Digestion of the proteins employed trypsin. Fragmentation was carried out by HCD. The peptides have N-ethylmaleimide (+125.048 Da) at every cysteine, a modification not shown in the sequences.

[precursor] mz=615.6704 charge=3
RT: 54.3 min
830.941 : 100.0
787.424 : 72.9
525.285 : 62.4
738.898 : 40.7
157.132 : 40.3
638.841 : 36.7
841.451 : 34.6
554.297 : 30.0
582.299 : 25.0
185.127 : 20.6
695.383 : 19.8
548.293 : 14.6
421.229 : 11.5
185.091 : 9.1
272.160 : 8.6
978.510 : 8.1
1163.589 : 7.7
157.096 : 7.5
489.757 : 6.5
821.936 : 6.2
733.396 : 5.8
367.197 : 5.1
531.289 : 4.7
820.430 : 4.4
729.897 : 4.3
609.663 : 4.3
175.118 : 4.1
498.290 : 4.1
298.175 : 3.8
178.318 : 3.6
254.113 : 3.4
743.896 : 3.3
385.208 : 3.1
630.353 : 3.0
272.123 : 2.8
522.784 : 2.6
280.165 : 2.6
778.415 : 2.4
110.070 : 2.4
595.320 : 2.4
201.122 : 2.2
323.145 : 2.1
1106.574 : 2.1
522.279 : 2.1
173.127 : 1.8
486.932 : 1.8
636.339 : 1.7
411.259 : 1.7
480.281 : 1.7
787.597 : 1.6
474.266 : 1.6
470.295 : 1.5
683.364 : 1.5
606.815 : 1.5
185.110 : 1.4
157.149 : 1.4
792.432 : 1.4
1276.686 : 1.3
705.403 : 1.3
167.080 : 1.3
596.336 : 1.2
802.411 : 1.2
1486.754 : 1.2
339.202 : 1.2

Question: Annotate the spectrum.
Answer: y1 +R (175.12); y4 +AVE (474.27); y5 +G (531.29); y6 +V (630.35); y8 +PN (841.45); y8++ (421.23); y9 +H (978.51); y9++ (489.76); y10 +Q (1106.57); y11 +G (1163.59); y11++ (582.30); y12++ +L (638.84); y13++ +L (695.38); y14++ +S (738.90); y15++ +P (787.42); y15+++ (525.29); y16++ +S (830.94); y16+++ (554.30); b2 +AI (185.13); b3 +S (272.16); y14-H2O++ (729.90); y15-H2O++ (778.42); y16-H2O++ (821.94); a2 (157.13); p-H2O+++ (609.66); internal VG (157.10); internal SP-H2O (167.08); internal IS-CO (173.13); internal SP (185.09); internal IS (201.12); internal SPS-H2O (254.11); internal SPS (272.12); internal ISP-H2O (280.17); internal ISP (298.18); internal GQH (323.15); internal ISPS (385.21); internal PSLL (411.26); internal PSLLGQ (596.34); immonium H (110.07)

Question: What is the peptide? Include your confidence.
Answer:
1) AISPSLLGQHPNVGAVER - 99%